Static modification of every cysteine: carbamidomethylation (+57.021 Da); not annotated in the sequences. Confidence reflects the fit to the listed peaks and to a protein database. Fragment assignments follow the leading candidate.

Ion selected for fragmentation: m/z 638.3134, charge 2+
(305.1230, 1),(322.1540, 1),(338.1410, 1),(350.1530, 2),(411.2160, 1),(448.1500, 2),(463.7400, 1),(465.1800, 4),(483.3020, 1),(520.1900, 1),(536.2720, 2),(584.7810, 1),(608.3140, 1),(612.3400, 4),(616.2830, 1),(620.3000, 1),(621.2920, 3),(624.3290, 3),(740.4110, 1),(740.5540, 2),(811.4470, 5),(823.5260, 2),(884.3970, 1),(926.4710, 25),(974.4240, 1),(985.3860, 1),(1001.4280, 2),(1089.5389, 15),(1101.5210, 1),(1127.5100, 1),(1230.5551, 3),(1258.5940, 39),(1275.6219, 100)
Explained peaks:
322.1540 a2
350.1530 b2
463.7400 y8++
465.1800 b3
483.3020 y4
536.2720 y9-H2O++
612.3400 y5
740.4110 y6
811.4470 y7
926.4710 y8
1001.4280 b8
1089.5389 y9
1275.6219 precursor
First choice: WYDAQEAHKK
Reliability: high, 99%
Modified residues: none | Molecular formula: C58H82N16O17 | Precursor error: +6.2 ppm | Intensity explained: 70% | Bond coverage: 7 of 9 | Protein: Uncharacterized protein (L914_05584, W2JEN2) | Location: 39-48 | Taxon: Phytophthora nicotianae | Observed mass: 1274.612 Da

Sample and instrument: In terms of species, the sample is from Phytophthora nicotianae. Conditions of this sample: material: zoospore flagella membrane fraction; time: zoospore stage; medium: V8 liquid medium, then 2% water agar for 7 days, zoospores released in water; extract: membrane-enriched (Mem-PER), SDS-PAGE gel band in-gel tryptic digest. The digesting enzyme was trypsin. Run on timsTOF Pro.